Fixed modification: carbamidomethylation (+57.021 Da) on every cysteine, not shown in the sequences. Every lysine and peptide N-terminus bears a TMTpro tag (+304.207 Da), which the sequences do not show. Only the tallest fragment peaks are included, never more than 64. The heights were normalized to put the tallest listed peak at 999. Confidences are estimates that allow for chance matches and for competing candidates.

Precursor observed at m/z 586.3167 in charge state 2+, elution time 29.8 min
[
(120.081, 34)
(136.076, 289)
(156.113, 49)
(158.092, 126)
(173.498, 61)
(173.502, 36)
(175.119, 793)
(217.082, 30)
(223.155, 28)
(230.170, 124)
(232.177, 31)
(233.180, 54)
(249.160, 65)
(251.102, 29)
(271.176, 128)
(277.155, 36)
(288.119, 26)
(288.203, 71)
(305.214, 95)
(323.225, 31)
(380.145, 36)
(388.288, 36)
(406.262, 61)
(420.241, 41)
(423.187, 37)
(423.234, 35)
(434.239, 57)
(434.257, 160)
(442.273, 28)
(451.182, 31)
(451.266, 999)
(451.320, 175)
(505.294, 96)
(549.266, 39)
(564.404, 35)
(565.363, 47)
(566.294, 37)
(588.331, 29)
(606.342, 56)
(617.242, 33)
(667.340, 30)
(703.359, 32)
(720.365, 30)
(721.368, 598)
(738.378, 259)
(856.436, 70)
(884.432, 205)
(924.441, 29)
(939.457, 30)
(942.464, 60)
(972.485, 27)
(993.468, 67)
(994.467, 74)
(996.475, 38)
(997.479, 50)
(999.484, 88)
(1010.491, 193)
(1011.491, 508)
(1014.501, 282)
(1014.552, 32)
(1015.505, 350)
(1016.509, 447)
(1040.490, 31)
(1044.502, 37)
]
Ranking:
1. EATDYLR - very strong
Modified residues: only the fixed ones
Formula: C45[13C]7H83N11[15N]2O17
Theoretical neutral mass: 1170.6205 Da
Error: -1.4 ppm
Explained intensity: 58%
Backbone bonds with an ion: 6 of 6
From protein: Dystonin (Dst, A0A8I5ZQD4)
Protein's organism: Rattus norvegicus
Stretches of unproven order: none
Annotated peaks: 175.119 [y1 +R]; 288.203 [y2 +L]; 451.266 [y3 +Y]; 566.294 [y4 +D]; 667.340 [y5 +T]; 738.378 [y6 +A]; 434.257 [b1 +E]; 505.294 [b2 +A]; 606.342 [b3 +T]; 721.368 [b4 +D]; 884.432 [b5 +Y]; 158.092 [y1-NH3]; 271.176 [y2-NH3]; 434.239 [y3-NH3]; 549.266 [y4-NH3]; 720.365 [y6-H2O]; 588.331 [b3-H2O]; 703.359 [b4-H2O]; 406.262 [a1]; 856.436 [a5]; 217.082 [int(TD)]; 249.160 [int(YL-CO)]; 277.155 [int(YL)]; 288.119 [int(ATD)]; 380.145 [int(TDY)]; 451.182 [int(ATDY)]; 136.076 [imm. Y]; 305.214 [tag ion]

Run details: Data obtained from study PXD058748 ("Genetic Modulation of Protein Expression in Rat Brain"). Derived from Rattus norvegicus. Sample conditions: material: whole brain. enzyme=trypsin. Fragment spectra were generated by HCD and measured on Orbitrap Fusion.